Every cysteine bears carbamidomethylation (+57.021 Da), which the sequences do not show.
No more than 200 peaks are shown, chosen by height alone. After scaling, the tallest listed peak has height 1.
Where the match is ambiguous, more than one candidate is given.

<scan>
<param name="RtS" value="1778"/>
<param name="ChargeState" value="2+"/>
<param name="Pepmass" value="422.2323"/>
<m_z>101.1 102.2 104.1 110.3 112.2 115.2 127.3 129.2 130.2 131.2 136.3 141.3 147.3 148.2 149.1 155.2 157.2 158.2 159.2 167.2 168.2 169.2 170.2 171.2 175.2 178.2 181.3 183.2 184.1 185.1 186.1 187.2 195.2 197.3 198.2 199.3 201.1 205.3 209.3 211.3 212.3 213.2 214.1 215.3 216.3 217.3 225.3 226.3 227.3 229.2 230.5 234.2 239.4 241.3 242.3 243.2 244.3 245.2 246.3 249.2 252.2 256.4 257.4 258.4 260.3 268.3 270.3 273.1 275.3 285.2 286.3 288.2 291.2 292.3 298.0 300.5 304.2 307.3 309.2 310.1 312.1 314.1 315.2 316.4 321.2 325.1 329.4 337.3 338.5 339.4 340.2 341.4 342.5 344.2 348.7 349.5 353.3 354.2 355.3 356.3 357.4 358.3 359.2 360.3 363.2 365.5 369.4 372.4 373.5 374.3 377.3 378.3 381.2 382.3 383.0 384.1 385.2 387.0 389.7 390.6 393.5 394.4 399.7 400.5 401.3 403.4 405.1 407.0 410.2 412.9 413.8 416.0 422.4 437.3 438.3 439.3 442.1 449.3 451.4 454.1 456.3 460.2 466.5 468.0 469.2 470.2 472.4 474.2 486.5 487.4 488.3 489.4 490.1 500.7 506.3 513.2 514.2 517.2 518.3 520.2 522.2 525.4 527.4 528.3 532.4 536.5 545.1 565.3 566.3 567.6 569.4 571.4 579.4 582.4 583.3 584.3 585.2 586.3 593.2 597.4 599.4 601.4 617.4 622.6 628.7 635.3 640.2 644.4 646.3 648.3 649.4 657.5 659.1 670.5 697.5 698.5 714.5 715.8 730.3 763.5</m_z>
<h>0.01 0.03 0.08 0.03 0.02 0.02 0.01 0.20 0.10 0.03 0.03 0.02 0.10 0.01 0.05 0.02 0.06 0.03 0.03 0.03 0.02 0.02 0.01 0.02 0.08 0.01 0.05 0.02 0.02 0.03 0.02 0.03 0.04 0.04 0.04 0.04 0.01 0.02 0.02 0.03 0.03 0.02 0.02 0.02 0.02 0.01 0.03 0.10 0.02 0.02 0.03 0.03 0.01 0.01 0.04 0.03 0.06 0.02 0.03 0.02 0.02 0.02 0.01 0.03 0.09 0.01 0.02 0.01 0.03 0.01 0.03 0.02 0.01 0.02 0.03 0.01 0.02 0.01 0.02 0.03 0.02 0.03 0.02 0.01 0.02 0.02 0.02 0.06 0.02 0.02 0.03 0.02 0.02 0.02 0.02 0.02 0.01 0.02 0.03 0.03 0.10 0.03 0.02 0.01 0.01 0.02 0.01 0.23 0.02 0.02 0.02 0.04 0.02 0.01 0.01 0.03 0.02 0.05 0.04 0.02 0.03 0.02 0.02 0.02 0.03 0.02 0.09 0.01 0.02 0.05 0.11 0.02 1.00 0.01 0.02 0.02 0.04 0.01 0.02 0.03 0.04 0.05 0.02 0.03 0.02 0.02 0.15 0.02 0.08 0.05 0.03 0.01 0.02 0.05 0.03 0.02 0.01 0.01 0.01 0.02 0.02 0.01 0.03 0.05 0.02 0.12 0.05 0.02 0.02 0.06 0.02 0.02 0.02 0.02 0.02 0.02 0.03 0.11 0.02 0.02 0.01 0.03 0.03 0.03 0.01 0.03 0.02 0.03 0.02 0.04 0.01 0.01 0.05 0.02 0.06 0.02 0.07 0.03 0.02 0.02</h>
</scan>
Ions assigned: y1 +K at 147.3; y2 +P at 244.3; y3 +L at 357.4; y4 +D at 472.4; y6 +NK at 714.5; b3 +ENK at 372.4; b6 +DLP at 697.5; y1-H2O at 129.2; b3-NH3 at 355.3; b5-H2O at 582.4; a1 at 102.2; a2 at 216.3; y2-H2O or b2-H2O at 226.3; y3 isotope at 358.3; b3 isotope at 373.5; b6 isotope at 698.5
Proposed peptide: ENKDLPK
Confidence in the match: 25%
Runners-up: DGGSAVLPK (20%); ENKDPLK (10%)

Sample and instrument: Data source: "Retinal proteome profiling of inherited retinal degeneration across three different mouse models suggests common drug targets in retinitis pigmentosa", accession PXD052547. Sample from Mus musculus. Sample conditions: material: retina; genotype: RhoP23H/WT heterozygous; health: retinitis pigmentosa model (autosomal dominant). Digested with trypsin. Measured on Orbitrap Fusion Lumos (HCD). Low-resolution MS/MS; allow 0.5 m/z on fragment masses.